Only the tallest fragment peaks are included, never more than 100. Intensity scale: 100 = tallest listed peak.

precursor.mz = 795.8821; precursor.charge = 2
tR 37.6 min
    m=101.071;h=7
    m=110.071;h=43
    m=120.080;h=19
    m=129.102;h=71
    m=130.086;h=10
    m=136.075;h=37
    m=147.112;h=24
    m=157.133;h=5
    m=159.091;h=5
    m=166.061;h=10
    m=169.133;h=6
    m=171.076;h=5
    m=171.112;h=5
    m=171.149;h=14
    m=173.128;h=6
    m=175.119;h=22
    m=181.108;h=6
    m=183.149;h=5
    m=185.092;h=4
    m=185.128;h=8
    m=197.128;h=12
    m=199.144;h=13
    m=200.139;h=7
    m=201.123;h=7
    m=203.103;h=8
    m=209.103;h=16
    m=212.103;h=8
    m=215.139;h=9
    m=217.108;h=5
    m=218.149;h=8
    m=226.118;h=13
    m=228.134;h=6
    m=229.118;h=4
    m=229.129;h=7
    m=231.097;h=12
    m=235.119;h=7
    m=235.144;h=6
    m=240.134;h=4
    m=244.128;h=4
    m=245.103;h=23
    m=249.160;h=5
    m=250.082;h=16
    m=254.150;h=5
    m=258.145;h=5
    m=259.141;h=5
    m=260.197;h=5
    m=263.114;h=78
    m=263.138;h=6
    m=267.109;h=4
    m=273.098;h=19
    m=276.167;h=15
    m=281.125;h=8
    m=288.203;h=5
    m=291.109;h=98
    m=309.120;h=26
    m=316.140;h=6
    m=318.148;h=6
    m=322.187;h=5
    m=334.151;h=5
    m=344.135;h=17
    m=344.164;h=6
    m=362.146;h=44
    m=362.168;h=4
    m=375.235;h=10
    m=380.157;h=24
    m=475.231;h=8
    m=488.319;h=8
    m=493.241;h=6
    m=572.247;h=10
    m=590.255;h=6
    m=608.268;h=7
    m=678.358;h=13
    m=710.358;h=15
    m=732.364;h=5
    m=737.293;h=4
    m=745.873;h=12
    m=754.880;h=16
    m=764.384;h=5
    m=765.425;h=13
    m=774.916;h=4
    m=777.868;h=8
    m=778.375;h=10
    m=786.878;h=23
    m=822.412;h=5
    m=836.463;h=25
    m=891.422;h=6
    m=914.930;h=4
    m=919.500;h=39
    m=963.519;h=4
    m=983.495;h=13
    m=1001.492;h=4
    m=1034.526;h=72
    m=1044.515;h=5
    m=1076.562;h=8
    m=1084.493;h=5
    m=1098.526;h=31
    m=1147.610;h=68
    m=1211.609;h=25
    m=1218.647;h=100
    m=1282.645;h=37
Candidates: {"[Acetyl]-EHALDM[Oxidation]ANYLVTR": "fair, 80%"}
What each peak is:
110.071: imm(H)
136.075: imm(Y)
175.119: y1
259.141: y2-NH3
276.167: y2
281.125: a2
291.109: b2-H2O
309.120: b2
322.187: int(HAL)
362.146: b3-H2O
375.235: y3
380.157: b3
475.231: b4-H2O
488.319: y4
493.241: b4
590.255: b5-H2O
608.268: b5
678.358: y12-CH4SO++
710.358: y12++
737.293: b6-H2O
765.425: y6
786.878: precursor-H2O++
836.463: y7
919.500: y8-CH4SO
983.495: y8
1034.526: y9-CH4SO
1098.526: y9
1147.610: y10-CH4SO
1211.609: y10
1218.647: y11-CH4SO
1282.645: y11

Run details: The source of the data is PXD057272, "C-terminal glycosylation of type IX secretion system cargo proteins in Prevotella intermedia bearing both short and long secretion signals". Source organism: Prevotella intermedia ATCC 25611 = DSM 20706. Experimental condition: strain: ATCC 25611; medium: brain-heart infusion and tryptic soy broth with hemin, vitamin K and cysteine; time: 24 h growth. Enzyme: trypsin. Spectra were acquired on Orbitrap Fusion Lumos.